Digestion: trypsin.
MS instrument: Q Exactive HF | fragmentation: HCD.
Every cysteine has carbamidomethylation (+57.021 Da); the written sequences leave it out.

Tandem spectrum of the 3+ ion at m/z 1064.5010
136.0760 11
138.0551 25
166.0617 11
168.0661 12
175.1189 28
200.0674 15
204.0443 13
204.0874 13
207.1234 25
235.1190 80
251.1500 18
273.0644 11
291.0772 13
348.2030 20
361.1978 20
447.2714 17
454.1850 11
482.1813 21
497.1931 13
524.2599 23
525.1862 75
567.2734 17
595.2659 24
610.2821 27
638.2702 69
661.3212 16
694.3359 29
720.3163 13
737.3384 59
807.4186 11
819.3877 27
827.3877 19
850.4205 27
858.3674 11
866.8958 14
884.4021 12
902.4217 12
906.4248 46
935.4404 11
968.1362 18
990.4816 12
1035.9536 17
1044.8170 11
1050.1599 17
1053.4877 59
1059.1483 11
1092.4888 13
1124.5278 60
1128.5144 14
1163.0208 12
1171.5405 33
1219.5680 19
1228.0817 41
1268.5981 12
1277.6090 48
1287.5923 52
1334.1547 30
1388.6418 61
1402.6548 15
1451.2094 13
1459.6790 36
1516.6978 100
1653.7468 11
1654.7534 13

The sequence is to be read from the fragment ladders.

The precursor ion (m/z 1064.5010, charge 3+) has a neutral mass of 3190.481 Da.

y series, read from the C-terminus, beginning at water plus a proton (19.018):
y1 175.1189: +156.1011 = R
y2 361.1978: +186.0789 = W
y3 524.2599: +163.0621 = Y
y4 661.3212: +137.0613 = H
y6 819.3877: +158.0665 = a gap that may be A + S, or G + T (this step gives no order)
y7 906.4248: +87.0371 = S
y8 1053.4877: +147.0629 = F
y9 1124.5278: +71.0401 = A
y10 1287.5923: +163.0645 = Y
y11 1388.6418: +101.0495 = T
y12 1459.6790: +71.0372 = A
y13 1516.6978: +57.0188 = G
y14 1653.7468: +137.0490 = H
Final y -> MH+: 1537.74 = unidentified residues

Series: b; read from: N-terminus; start: a proton (1.007):
b1 204.0443: +203.0370 = C(+57.02) with the terminal +43.01
b2 291.0772: +87.0329 = S
b4 525.1862: +234.1090 = a gap that may be A + Y, or F + S, or H + P (this step gives no order)
b5 638.2702: +113.0840 = L/I
b6 737.3384: +99.0682 = V
b7 850.4205: +113.0821 = L/I

Joining the ladders at b 850.4205 and y 1653.7468: 688.33 = unidentified residues

Combined: (+43.01)-CS[234.1090 Da]LVL[688.33 Da]HGATYAFS[158.0665 Da]HYWR. These steps give only the mass of each gap. Each L may be isoleucine.

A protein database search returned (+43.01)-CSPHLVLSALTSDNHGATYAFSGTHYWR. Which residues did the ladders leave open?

234.1090 = PH (calculated 234.112)
688.33 = SALTSDN (calculated 688.303)
158.0665 = GT (calculated 158.069)
The whole peptide comes to 3190.468 Da, against 3190.481 measured.

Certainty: 90%
Assigned peaks: 175.1189 y1 | 361.1978 y2 | 524.2599 y3 | 661.3212 y4 | 819.3877 y6 | 906.4248 y7 | 1053.4877 y8 | 1124.5278 y9 | 1287.5923 y10 | 1388.6418 y11 | 1459.6790 y12 | 1516.6978 y13 | 1653.7468 y14 | 827.3877 y14^2 | 884.4021 y15^2 | 1035.9536 y18^2 | 1092.4888 y19^2 | 1171.5405 y21^2 | 1228.0817 y22^2 | 1277.6090 y23^2 | 1334.1547 y24^2 | 1451.2094 y26^2 | 204.0443 b1 | 291.0772 b2 | 525.1862 b4 | 638.2702 b5 | 737.3384 b6 | 850.4205 b7 | 866.8958 b16^2 | 902.4217 b17^2 | 1163.0208 y21-NH3^2 | 1219.5680 y22-NH3^2 | 1268.5981 y23-H2O^2 | 273.0644 b2-H2O | 990.4816 b9-H2O | 497.1931 a4 | 207.1234 int(PH-CO) | 235.1190 int(PH) | 251.1500 int(HL) | 348.2030 int(PHL) | 447.2714 int(PHLV) | 136.0760 Imm-Y | 1654.7534 y14 13C